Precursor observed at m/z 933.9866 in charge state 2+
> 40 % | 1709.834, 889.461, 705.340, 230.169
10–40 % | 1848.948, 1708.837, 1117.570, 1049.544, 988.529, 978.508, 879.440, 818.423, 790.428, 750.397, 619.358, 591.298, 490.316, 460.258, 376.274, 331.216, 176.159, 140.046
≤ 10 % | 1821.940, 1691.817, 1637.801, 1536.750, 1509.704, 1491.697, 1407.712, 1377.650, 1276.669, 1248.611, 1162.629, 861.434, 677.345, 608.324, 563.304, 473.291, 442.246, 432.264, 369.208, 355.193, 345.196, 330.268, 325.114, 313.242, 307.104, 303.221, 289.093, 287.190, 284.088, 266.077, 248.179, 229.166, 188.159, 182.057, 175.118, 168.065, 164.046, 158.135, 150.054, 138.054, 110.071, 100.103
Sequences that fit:
  (tmt)-TEMNLAVEMENK(tmt) - 99%
Modified residues: a TMT 6/10/11-plex tag on the N-terminus and a TMT 6/10/11-plex tag on K12 | Formula: C73[13C]8H137N17[15N]2O26S2 | Calculated monoisotopic mass: 1865.9633 Da | Precursor mass error: -2.5 ppm | From protein: Uncharacterized protein (NEMVEDRAFT_v1g233881, A7RFJ9) | Protein's organism: Nematostella vectensis | Measured neutral mass: 1865.959 Da
Ions assigned: whole tag = 230.17, a1 = 303.22, b1 = 331.22, y1 = 376.27, a2 = 432.26, b2-H2O = 442.25, b2 = 460.26, y2-NH3 = 473.29, y2 = 490.32, a3 = 563.30, b3 = 591.30, y3 = 619.36, a4 = 677.35, b4 = 705.34, y4 = 750.40, a5 = 790.43, b5 = 818.42, y5-H2O = 861.43, y5 = 879.44, b6 = 889.46, y6 = 978.51, b7 = 988.53, y7 = 1049.54, b8 = 1117.57, y8 = 1162.63, b9 = 1248.61, y9 = 1276.67, b10 = 1377.65, y10 = 1407.71, b11 = 1491.70, y11 = 1536.75

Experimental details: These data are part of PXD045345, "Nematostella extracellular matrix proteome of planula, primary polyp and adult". Species sampled: Nematostella vectensis. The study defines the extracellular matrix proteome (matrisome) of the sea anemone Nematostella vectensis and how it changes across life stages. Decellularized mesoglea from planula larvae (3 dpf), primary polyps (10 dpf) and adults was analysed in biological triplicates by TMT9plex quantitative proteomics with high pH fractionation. Conditions of this sample: material: decellularized mesoglea (extracellular matrix). The digest was prepared with trypsin. Data acquired on Q Exactive.